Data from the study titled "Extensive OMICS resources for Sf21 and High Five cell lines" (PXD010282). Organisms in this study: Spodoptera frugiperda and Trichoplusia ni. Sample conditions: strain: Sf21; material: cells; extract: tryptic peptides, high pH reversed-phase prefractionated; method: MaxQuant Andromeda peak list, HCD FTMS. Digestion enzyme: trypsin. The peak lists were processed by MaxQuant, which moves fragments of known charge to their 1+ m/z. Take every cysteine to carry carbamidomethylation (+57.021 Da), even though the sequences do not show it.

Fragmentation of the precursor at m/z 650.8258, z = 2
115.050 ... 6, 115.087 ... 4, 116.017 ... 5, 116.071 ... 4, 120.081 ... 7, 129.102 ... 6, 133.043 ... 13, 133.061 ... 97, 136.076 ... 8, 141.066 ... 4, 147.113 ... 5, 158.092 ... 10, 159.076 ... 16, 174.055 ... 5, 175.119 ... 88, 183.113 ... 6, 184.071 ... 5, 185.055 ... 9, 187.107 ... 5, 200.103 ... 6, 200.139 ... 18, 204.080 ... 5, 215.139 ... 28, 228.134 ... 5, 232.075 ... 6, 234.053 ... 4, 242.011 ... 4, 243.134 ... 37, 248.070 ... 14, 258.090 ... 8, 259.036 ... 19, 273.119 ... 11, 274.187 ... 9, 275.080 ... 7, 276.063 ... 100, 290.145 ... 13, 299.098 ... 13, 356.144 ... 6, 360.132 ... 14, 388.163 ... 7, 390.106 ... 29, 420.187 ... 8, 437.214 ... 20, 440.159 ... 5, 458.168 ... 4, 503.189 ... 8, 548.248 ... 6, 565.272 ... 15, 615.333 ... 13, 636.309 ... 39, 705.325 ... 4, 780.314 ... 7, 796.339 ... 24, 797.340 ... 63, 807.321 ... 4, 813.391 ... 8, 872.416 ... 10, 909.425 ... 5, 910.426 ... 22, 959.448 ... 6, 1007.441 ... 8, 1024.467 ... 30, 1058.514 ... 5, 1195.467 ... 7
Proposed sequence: IEVSPCPEELK
ID confidence: fairly high
Monoisotopic mass: 1299.6381 Da | Precursor error: -0.8 ppm | Share of listed intensity explained: 12% | Cleavages seen: 5 of 10 | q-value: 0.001 | Precursor neutral mass: 1299.637 Da | Residues whose order the peaks leave open: I1-E2, P5-C6, P7-L10
Marked peaks: 129.10 [y(1)-18]; 133.04 [immonium C(cam)]; 147.11 [y(1)]; 215.14 [a(2)]; 243.13 [b(2)]; 615.33 [y(5)]; 872.42 [y(7)]; 959.45 [y(8)]; 1058.51 [y(9)]